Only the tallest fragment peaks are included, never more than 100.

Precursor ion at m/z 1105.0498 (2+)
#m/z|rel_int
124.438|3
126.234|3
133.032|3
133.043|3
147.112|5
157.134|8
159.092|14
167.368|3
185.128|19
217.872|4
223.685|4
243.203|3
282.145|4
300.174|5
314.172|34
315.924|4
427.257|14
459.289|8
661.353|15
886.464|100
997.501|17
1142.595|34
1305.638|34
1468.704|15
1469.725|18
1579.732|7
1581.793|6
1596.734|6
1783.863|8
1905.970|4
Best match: AIELWQYYGAQPQSDQLAK
Posterior probability: 98%
Alternative assignments: none
Modifications: none | Formula: C101H149N25O31 | Theoretical neutral mass: 2208.0851 Da | Matched intensity: 80% | Bonds covered: 10 of 18 | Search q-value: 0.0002 | Source protein: TBC1 domain family member 7 (LOC113494770, A0A7E5VLF9)
What each peak is:
mz,ion
147.11,y1
157.13,a2
159.09,imm W
185.13,b2
314.17,b3
427.26,b4
459.29,y4
661.35,y6
886.46,y8
997.50,y9-NH3
1142.60,y11
1305.64,y12
1468.70,y13
1579.73,y14-NH3

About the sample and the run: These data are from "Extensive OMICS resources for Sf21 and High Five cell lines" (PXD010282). The study covers Spodoptera frugiperda and Trichoplusia ni. Sample details: strain: High Five; material: cells; extract: tryptic peptides, high pH reversed-phase prefractionated; method: MaxQuant Andromeda peak list, HCD FTMS. Proteins were digested with trypsin. Fragment peaks have been charge-reduced to 1+ wherever their charge could be determined.